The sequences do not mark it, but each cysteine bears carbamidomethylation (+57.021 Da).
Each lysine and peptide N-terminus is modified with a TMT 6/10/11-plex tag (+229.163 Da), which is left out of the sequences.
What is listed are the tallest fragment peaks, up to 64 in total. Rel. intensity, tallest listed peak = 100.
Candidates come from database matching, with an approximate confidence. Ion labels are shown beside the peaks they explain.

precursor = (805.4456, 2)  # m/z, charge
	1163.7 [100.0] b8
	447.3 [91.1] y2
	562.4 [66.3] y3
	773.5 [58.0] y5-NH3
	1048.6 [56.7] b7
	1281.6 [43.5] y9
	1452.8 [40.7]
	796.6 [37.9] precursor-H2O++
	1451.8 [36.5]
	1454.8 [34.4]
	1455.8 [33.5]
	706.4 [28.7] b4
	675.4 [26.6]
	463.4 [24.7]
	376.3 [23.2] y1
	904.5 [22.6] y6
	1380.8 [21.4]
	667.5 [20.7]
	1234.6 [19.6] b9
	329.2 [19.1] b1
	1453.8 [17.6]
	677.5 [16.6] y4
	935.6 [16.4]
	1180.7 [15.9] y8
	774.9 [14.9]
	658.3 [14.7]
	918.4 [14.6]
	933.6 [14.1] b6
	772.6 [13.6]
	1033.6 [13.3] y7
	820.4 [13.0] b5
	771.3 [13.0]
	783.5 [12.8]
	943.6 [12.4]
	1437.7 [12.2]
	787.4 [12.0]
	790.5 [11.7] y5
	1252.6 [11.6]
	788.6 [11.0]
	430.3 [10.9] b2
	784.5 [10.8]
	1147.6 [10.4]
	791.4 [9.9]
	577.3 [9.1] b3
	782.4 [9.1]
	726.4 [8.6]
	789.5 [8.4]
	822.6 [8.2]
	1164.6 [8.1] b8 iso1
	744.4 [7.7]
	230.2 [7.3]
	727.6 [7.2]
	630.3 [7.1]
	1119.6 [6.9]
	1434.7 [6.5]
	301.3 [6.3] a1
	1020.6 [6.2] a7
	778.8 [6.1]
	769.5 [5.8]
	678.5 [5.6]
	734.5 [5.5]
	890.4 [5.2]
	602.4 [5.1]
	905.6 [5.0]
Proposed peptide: VTFENIDDAK
Est. probability: 99%
Modified residues: only the fixed ones | Precursor error: +0.1 ppm | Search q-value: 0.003 | Observed mass: 1608.877 Da | Specificity: one end was not made by the enzyme | Order not shown by the fragments: none

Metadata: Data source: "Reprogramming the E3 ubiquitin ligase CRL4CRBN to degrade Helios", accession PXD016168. The biological material was derived from Homo sapiens. Conditions of this sample: run type: fraction series; strain: Jurkat; material: cells; health: T-cell acute lymphoblastic leukemia cell line; time: 4 hours; tmt channels: vehicle (DMSO) x3, ALV1 1 µM, ALV2 1 µM; fraction: 9. Digest: trypsin. Data were collected with CID fragmentation on Orbitrap Fusion Lumos. Fragment masses are of low resolution, good to about 0.5 m/z.